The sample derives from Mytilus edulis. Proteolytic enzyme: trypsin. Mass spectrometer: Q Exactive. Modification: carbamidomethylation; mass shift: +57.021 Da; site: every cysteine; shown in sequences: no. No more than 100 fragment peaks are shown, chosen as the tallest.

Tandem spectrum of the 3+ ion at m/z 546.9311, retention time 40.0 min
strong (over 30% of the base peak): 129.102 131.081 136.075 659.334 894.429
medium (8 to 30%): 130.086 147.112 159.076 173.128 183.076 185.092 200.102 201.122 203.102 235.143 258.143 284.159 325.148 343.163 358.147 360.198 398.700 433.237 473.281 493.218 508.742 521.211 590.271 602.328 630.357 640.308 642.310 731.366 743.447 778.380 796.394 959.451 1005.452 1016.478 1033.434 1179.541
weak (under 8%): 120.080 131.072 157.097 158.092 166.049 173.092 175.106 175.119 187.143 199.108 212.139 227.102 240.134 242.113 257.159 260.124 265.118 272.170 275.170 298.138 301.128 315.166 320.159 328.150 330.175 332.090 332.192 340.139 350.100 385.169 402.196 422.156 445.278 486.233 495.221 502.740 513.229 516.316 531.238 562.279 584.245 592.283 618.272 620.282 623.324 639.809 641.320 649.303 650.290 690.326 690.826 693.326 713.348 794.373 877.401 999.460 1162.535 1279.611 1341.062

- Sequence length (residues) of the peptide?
  A total of 15 residues.

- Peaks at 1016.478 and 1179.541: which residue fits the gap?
  The residue matching the gap of 163.063 is tyrosine (Y), residue mass 163.063.

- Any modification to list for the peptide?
  No, none.

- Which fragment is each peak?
  147.112 -> y1+, 275.170 -> y2+, 332.192 -> y3+, 433.237 -> y4+, 562.279 -> y5+, 659.334 -> y6+, 330.175 -> y6++, 796.394 -> y7+, 398.700 -> y7++, 959.451 -> y8+, 1016.478 -> y9+, 508.742 -> y9++, 1179.541 -> y10+, 590.271 -> y10++, 639.809 -> y11++, 690.326 -> y12++, 159.076 -> b2+, 260.124 -> b3+, 129.102 -> y1-H2O+, 130.086 -> y1-NH3+, 257.159 -> y2-H2O+, 258.143 -> y2-NH3+, 315.166 -> y3-NH3+, 641.320 -> y6-H2O+, 642.310 -> y6-NH3+, 778.380 -> y7-H2O+, 999.460 -> y9-NH3+, 242.113 -> b3-H2O+, 343.163 -> b4-H2O+, 131.081 -> a2+, 173.092 -> internal AT, 173.128 -> internal TV-CO, 175.106 -> internal TT-CO, 185.092 -> internal TT-H2O, 199.108 -> internal PE-CO, 201.122 -> internal TV, 203.102 -> internal TT, 227.102 -> internal PE, 301.128 -> internal YH, 320.159 -> internal VYG, 328.150 -> internal PET, 358.147 -> internal GYH, 385.169 -> internal PETG, 513.229 -> internal PETGQ, 521.211 -> internal YGYH, 136.075 -> imm. Y

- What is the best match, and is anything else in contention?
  {"SATTVYGYHPETGQK": "99%"}

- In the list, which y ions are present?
  y1, y2, y3, y4, y5, y6, y7, y8, y9, y10, y11 and y12.

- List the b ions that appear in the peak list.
  b2 and b3.

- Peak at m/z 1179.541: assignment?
  m/z 1179.541 is identified as y10+, representing the last 10 residues (YGYHPETGQK), charge 1+.